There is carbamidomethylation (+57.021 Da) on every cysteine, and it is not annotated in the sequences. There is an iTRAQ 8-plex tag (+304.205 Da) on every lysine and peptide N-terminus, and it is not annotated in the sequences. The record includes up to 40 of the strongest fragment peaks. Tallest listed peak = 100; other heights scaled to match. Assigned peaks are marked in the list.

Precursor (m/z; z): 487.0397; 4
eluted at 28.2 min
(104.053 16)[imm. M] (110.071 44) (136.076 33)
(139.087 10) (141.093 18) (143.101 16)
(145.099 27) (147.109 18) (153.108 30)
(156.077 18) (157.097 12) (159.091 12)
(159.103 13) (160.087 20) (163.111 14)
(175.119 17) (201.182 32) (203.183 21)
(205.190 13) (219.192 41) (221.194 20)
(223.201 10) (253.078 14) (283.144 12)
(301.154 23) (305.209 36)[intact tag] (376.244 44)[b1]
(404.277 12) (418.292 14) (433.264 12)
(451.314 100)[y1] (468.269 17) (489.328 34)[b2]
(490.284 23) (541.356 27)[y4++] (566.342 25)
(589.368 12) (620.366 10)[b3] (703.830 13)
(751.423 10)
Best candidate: ALMEDPTKK
Confidence in the match: 0.90
Elemental formula: C65[13C]21H149N20[15N]3O24S
Monoisotopic mass: 1944.1482 Da
Mass error: -9.5 ppm
Backbone bonds with an ion: 5 of 8
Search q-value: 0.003
Protein's organism: Penaeus vannamei
Neutral mass: 1944.130 Da

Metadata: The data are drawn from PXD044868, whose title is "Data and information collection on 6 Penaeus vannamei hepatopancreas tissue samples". The sample derives from Penaeus vannamei. Experimental condition: material: hepatopancreas; treatment: white spot syndrome virus infection; time: 12 h post infection. Proteins were proteolysed with trypsin. The spectra were recorded on Q Exactive HF.